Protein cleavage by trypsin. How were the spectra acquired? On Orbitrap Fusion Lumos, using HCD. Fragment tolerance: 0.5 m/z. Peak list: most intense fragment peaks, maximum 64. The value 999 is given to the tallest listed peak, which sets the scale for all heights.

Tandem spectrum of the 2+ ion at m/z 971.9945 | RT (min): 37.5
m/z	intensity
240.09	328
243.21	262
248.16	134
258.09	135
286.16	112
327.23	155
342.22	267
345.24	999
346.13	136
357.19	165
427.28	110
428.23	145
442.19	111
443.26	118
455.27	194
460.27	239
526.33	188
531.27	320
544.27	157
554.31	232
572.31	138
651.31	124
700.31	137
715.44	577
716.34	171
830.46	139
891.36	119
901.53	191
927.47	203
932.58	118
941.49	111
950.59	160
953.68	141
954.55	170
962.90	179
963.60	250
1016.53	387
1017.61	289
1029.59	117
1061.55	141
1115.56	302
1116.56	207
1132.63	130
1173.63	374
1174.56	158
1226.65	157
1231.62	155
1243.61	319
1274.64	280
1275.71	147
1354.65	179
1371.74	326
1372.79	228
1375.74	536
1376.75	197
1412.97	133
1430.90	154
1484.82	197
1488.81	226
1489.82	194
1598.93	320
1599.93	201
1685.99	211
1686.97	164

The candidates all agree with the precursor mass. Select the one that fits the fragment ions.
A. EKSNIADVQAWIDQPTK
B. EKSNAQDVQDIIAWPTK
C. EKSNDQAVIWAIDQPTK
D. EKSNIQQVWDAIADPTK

The peptide is EKSNIQQVWDAIADPTK (D).

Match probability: 99%
Marked peaks: 345.24 is y3 or b3, 715.44 is y7, 1016.53 is y9, 240.09 is b2-H2O, 1371.74 is y12, 531.27 is y5, 1598.93 is y14, 1243.61 is y11, 1115.56 is y10, 1017.61 is y9 13C, 460.27 is y4, 554.31 is b5-H2O, 1372.79 is y12 13C, 1685.99 is y15, 1116.56 is y10 13C, 927.47 is b8, 1599.93 is y14 13C, 1484.82 is y13, 962.90 is parent-H2O^2+, 1354.65 is y12-NH3, 716.34 is y7 13C, 1686.97 is y15 13C, 544.27 is a5, 1226.65 is y11-NH3, 327.23 is b3-H2O or y3-H2O, 830.46 is y8, 572.31 is b5, 700.31 is b6, 258.09 is b2, 248.16 is y2, 443.26 is y4-NH3, 442.19 is b4-NH3